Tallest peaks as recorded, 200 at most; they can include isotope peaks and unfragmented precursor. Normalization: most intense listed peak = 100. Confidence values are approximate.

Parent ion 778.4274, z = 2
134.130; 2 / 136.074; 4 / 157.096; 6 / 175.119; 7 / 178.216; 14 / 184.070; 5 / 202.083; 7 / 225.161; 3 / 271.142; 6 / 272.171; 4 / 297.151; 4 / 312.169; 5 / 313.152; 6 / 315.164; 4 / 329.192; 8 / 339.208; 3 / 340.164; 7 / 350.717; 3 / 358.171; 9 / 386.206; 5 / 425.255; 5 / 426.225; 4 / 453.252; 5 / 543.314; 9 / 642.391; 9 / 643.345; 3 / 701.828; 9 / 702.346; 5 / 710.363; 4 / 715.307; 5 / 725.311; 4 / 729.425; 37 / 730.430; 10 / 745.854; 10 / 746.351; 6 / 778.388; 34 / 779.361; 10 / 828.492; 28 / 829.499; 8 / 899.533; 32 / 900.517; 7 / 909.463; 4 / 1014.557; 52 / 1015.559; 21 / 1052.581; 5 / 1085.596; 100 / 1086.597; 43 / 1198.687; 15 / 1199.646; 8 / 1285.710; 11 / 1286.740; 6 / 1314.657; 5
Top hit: GVNSLADAVSVTLGPR
Assignment confidence: 99%
Mods: none
Elemental formula: C66H114N20O23
Precursor mass error: +2.4 ppm
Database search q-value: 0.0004
Protein: Uncharacterized protein (I4F81_002477, A0ACC3BPP5)
Neutral mass: 1554.840 Da
Peaks accounted for:
* 157.096 = b2
* 175.119 = y1
* 184.070 = internal NS-H2O
* 202.083 = internal NS
* 271.142 = b3
* 272.171 = y2
* 312.169 = y3-NH3
* 315.164 = internal NSL
* 329.192 = y3
* 340.164 = b4-H2O
* 358.171 = b4
* 386.206 = internal NSLA
* 425.255 = y4-NH3
* 453.252 = b5-H2O
* 642.391 = y6
* 729.425 = y7
* 730.430 = y7 13C
* 828.492 = y8
* 829.499 = y8 13C
* 899.533 = y9
* 1014.557 = y10
* 1015.559 = y10 13C
* 1085.596 = y11
* 1086.597 = y11 13C
* 1198.687 = y12
* 1285.710 = y13

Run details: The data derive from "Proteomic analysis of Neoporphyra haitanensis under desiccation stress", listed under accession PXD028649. The biological material was derived from Pyropia haitanensis. Experimental condition: material: thalli; treatment: desiccation to 5% relative water content. Digestion protease: trypsin. The fragmentation method was HCD, and the measurements were made on Orbitrap Fusion Lumos.